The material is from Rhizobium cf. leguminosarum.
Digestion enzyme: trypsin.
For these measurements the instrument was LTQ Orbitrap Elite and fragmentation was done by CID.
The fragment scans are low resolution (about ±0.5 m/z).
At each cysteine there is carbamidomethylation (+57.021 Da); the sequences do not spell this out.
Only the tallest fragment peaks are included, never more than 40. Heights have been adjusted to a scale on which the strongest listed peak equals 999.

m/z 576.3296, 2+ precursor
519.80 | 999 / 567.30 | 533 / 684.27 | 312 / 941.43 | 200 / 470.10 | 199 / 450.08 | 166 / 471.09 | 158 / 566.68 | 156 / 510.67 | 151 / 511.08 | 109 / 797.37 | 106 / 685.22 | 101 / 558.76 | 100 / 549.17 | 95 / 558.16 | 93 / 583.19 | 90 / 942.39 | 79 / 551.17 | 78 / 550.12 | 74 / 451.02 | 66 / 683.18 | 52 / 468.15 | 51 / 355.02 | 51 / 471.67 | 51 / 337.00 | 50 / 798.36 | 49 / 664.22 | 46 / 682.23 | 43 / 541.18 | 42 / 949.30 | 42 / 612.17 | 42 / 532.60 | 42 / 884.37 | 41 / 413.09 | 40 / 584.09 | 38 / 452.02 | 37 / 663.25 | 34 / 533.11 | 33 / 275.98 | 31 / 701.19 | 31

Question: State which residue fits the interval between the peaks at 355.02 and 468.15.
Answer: Gap 113.13: leucine or isoleucine (L/I), residue mass 113.08.

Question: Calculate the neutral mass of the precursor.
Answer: 1150.645 Da [(m/z − 1.00728) × 2].

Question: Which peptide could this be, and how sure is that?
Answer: LPGSITIGHTR [confident, 99%]

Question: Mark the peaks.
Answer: 275.98: y2, 337.00: b4-H2O, 355.02: b4, 413.09: y3, 450.08: b5-H2O, 451.02: b5-H2O isotope, 468.15: b5, 470.10: y4, 510.67: y10-H2O(2+), 519.80: y10(2+), 541.18: a6, 551.17: b6-H2O, 567.30: precursor-H2O(2+), 583.19: y5, 584.09: y5 isotope, 664.22: b7-H2O, 682.23: b7, 684.27: y6, 685.22: y6 isotope, 797.37: y7, 798.36: y7 isotope, 884.37: y8, 941.43: y9, 942.39: y9 isotope

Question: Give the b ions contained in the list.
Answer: b4, b5 and b7.

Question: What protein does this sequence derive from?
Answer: Amidophosphoribosyltransferase (purF, A0A154IIR0, Rhizobium leguminosarum), residues 84 to 94 (shared; other genes: 1).

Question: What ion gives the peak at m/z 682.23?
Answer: Peak m/z 682.23 -> b7: the first 7 residues (LPGSITI), charge 1+.

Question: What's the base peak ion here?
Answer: m/z 519.80 corresponds to y10(2+), i.e. the last 10 residues (PGSITIGHTR), charge 2+.